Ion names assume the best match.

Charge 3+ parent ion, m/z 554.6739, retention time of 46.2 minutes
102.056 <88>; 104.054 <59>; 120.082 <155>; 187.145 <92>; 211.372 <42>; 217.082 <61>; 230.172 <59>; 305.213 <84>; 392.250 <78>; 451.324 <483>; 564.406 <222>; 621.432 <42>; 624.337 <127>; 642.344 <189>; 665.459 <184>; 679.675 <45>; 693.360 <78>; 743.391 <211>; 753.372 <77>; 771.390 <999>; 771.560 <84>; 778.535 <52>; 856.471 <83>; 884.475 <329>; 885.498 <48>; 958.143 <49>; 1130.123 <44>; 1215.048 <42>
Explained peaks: immonium E at 102.056, internal-SE at 217.082, b1 at 392.250, y1 at 451.324, y2 at 564.406, b3-H2O at 624.337, b3 at 642.344, y3 at 665.459, a4 at 743.391, b4-H2O at 753.372, b4 at 771.390, y4 at 778.535, b5 at 884.475
Peptide: (+304.21)-SYSEILTLK(+304.21)
Chance of being right: 99%
Chemical formula: C64[13C]14H130N12[15N]4O22; Mass error: +6.1 ppm; Share of listed intensity explained: 75%; Bond coverage: 7 of 8; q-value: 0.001; Protein: Autotaxin (Enpp2, Q9R1E6); Position in protein: 844-852

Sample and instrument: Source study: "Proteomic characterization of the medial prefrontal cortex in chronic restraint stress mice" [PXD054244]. Source species: Mus musculus. The sample: material: medial prefrontal cortex. The digestion used trypsin. The mass spectrometer was Orbitrap Fusion Lumos.